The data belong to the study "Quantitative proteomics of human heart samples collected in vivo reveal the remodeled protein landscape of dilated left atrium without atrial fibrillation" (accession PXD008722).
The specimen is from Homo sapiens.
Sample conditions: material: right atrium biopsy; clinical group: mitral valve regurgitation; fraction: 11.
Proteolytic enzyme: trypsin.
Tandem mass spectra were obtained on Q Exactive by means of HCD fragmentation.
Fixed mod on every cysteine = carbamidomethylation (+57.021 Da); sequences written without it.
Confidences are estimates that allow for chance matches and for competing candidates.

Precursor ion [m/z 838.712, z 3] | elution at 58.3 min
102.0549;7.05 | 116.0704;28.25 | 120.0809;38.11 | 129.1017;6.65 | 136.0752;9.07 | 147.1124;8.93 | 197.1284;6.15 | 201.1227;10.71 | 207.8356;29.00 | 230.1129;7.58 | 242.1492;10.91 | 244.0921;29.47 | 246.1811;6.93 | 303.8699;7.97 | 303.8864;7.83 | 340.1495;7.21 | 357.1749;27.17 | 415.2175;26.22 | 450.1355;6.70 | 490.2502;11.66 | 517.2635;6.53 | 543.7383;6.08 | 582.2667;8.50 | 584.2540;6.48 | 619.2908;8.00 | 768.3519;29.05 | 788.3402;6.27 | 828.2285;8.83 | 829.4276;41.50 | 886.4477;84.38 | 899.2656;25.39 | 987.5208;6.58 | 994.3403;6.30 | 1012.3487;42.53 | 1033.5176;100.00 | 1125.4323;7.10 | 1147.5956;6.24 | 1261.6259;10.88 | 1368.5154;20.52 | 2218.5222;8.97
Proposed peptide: ASSDCCM[+15.9949]ALLQDIFGPLEEDVK - firm, 99%
Mods: oxidation on M7; Protein match: Guanylate-binding protein 2 (GBP2, P32456); Position in protein: 400-421; Protein's organism: Homo sapiens; Residues the ladder does not order: A1-M7, P16-L17, E19-D20
Fragment ions: y1 147.1124, y2 246.1811, y4 490.2502, y5 619.2908, y7 829.4276, y7²⁺ 415.2175, y8 886.4477, y9 1033.5176, y9²⁺ 517.2635, y11 1261.6259, b7 828.2285, b8 899.2656, b9 1012.3487, b10 1125.4323, b12 1368.5154, y1-H2O 129.1017, b9-H2O 994.3403, internal LQ 242.1492, internal QD 244.0921, internal LQD 357.1749, internal PLEED 584.2540, imm. E 102.0549, imm. F 120.0809